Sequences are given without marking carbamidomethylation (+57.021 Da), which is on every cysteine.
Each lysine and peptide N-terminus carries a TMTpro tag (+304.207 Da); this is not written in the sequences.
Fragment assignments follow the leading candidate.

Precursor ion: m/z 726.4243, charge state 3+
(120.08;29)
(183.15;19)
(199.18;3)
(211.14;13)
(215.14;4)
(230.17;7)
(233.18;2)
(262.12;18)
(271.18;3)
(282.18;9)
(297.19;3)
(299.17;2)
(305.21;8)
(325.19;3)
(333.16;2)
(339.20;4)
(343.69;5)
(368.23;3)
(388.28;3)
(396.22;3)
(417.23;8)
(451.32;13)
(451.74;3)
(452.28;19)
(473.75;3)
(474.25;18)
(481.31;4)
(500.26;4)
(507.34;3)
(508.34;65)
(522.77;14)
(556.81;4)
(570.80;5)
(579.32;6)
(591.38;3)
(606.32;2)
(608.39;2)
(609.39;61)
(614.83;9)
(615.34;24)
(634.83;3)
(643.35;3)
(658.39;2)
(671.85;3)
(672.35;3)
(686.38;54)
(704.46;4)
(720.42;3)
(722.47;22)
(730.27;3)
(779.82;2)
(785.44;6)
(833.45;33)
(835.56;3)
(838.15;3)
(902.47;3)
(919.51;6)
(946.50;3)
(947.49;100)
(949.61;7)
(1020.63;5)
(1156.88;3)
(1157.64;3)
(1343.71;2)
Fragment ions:
* 947.49 = b5
* 508.34 = y2
* 609.39 = y3
* 686.38 = b3
* 833.45 = b4
* 120.08 = F immonium
* 615.34 = b2
* 722.47 = y4
* 183.15 = int(PL-CO)
* 452.28 = b1
* 262.12 = int(FN)
* 451.32 = y1
* 211.14 = int(PL)
* 282.18 = int(PLA)
* 305.21 = cleaved tag
* 949.61 = y7
* 1020.63 = y8
* 215.14 = int(LT)
* 704.46 = y4-H2O
* 339.20 = int(PLAG)
* 720.42 = prec-H2O 3+
* 396.22 = int(NPLA)
* 835.56 = y5
* 591.38 = y3-H2O
* 1157.64 = b7
* 325.19 = int(NPL)
* 333.16 = int(AFN)
* 658.39 = a3
* 299.17 = int(LAGG)
Proposed sequence: FYAFNPLAGGLLTGK
Assignment confidence: 99%
Mods: only the fixed ones
Monoisotopic mass: 2176.2542 Da
Explained intensity: 77%
Backbone bonds with an ion: 12 of 14
Protein: Aldo-keto reductase family 7 member A3 (AKR7A3, O95154)
Neutral mass: 2176.251 Da
Stretches of unproven order: P6-L7

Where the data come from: The sample was taken from Homo sapiens. Experimental condition: run type: fraction series; material: spinal cord tissue; extract: high-pH reversed-phase peptide fraction; fraction: 62. Digestion enzyme: trypsin. The mass spectrometer used was Orbitrap Astral, with HCD as the fragmentation method.